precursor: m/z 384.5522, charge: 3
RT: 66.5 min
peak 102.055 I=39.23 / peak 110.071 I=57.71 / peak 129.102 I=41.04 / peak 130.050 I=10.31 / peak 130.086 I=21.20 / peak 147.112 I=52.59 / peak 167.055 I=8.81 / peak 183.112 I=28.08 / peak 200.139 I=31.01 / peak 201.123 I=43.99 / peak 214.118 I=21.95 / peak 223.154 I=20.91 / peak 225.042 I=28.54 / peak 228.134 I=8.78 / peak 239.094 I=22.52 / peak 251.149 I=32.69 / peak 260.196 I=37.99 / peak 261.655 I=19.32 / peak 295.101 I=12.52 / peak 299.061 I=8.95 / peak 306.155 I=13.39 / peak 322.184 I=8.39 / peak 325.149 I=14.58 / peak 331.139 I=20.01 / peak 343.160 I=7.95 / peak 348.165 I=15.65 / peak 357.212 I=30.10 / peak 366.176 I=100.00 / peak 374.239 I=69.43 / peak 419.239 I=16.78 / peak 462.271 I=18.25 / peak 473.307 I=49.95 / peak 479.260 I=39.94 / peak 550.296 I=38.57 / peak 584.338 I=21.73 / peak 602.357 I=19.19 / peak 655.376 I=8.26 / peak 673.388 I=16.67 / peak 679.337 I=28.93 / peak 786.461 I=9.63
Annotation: 147.112 (y1 +K); 260.196 (y2 +L); 374.239 (y3 +N); 473.307 (y4 +V); 673.388 (y6 +AE); 462.271 (y8++ +HI); 366.176 (b3 +DLH); 479.260 (b4 +I); 550.296 (b5 +A); 679.337 (b6 +E); 129.102 (y1-H2O); 130.086 (y1-NH3); 357.212 (y3-NH3); 584.338 (y5-H2O); 655.376 (y6-H2O); 348.165 (b3-H2O); 201.123 (a2); 200.139 (internal-NL-CO); 214.118 (internal-VN); 223.154 (internal-LH-CO); 228.134 (internal-NL); 251.149 (internal-LH); 322.184 (internal-HIA); 325.149 (internal-EVN-H2O); 343.160 (internal-EVN); 102.055 (immonium E); 110.071 (immonium H)
Best candidate: DLHIAEVNLK (99%)
Modified residues: none; Elemental formula: C51H86N14O16; Theoretical neutral mass: 1150.6346 Da; Matched intensity: 80%; Cleavages seen: 8 of 9; Residues whose order the peaks leave open: D1-L2

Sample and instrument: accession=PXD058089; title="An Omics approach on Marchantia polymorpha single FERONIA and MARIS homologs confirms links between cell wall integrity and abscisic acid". Biological source: Marchantia polymorpha. Sample details: run type: fraction series; material: thallus with rhizoids; pooled conditions: Tak-1, Tak-2, Mpfer-1, Mpmri-1; extract: strong cation exchange fractionation; fraction: SCX fraction 7. Enzymatic digestion was performed using trypsin. Instrument: Q Exactive Plus; fragmentation: HCD.